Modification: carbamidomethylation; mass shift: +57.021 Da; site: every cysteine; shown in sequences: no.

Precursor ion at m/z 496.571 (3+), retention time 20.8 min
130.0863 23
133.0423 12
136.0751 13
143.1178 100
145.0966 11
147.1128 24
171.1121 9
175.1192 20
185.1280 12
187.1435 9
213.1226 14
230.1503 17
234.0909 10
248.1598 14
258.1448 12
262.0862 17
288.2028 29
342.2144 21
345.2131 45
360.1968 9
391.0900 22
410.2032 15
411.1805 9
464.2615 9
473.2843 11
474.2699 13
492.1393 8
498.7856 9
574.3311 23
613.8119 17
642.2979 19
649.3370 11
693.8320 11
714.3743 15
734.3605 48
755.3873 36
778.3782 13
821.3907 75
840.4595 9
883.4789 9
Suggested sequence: TCDDLKLCHPTK
Confidence: firm, 99%
Calculated mass: 1486.6908 Da
Explained intensity: 39%
Backbone bonds with an ion: 9 of 11
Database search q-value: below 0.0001
Precursor neutral mass: 1486.691 Da
Order not fixed by the main ion series: C8-H9
Annotation: 147.1128 [y1]; 248.1598 [y2]; 345.2131 [y3]; 642.2979 [y5]; 755.3873 [y6]; 883.4789 [y7]; 498.7856 [y8++]; 613.8119 [y10++]; 693.8320 [y11++]; 262.0862 [b2]; 492.1393 [b4]; 130.0863 [y1-NH3]; 230.1503 [y2-H2O]; 464.2615 [y4-H2O]; 234.0909 [a2]; 391.0900 [int(CDD)]; 411.1805 [int(LCH)]; 133.0423 [imm C(cam)]

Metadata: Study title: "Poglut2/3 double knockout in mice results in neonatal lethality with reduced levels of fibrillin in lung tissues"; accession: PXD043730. Organism of origin: Mus musculus. Protease: trypsin. Instrument: Q Exactive; fragmentation: HCD.